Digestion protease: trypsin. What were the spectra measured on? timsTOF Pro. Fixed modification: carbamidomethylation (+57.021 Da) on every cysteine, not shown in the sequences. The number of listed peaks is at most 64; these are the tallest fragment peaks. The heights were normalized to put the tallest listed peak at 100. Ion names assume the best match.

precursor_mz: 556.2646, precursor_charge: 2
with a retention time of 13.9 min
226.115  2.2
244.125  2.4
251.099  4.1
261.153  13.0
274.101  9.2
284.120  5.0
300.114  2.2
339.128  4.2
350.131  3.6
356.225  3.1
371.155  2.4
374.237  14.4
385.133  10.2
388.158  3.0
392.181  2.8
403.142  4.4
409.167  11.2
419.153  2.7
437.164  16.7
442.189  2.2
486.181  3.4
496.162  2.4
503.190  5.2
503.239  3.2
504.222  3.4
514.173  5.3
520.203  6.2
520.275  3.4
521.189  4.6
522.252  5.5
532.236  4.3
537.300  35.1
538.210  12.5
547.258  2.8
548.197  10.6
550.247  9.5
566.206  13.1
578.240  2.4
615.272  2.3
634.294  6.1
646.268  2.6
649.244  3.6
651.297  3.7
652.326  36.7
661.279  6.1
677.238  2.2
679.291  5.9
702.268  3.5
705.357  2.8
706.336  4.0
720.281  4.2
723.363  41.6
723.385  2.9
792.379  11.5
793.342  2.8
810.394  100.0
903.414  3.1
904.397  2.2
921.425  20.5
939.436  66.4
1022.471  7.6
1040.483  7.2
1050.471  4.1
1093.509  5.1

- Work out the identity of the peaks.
  244.125 = y2-17, 261.153 = y2, 274.101 = int(SAD), 284.120 = b3-18, 350.131 = int(ADY), 356.225 = y3-18, 371.155 = b4-18, 374.237 = y3, 392.181 = int(DYI), 403.142 = int(ESAD), 437.164 = int(SADY), 442.189 = b5-18, 520.275 = y4-17, 537.300 = y4, 547.258 = precursor-18(2+), 652.326 = y5, 705.357 = y6-18, 706.336 = y6-17, 720.281 = b7-18, 723.363 = y6, 792.379 = y7-18, 810.394 = y7, 921.425 = y8-18, 939.436 = y8, 1022.471 = y9-18, 1040.483 = y9

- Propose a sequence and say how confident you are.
  ATESADYINK - 0.99